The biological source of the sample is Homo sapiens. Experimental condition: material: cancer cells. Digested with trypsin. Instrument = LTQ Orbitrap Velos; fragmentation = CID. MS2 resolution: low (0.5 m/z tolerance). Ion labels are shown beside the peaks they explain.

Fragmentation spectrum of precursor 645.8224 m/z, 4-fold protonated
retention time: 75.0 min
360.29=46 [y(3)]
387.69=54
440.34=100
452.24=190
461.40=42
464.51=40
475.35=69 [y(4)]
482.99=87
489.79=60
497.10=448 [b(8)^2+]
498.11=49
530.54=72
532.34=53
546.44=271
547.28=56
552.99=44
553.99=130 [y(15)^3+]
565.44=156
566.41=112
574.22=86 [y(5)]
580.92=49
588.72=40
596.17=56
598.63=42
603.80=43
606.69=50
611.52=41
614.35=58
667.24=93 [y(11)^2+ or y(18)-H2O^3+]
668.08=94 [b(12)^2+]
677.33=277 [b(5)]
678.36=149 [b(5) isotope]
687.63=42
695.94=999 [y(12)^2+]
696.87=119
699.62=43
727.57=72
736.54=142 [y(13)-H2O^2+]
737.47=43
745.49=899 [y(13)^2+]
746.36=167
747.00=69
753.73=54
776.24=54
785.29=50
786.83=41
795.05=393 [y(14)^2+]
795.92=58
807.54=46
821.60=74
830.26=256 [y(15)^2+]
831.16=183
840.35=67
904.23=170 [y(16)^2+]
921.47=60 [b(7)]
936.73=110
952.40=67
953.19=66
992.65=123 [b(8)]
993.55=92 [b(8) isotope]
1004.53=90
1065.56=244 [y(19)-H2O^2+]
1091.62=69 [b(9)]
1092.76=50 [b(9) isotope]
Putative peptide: FREMIPFAVVGSDHEYQVN[+0.9840]GKR
Confidence: high, 95%
Mods: deamidation on N19
Backbone bonds with an ion: 10 of 21
Protein match: Septin-9 (SEPTIN9, Q9UHD8)
Order not shown by the fragments: F1-I5, G11-S12, D13-Q17, G20-R22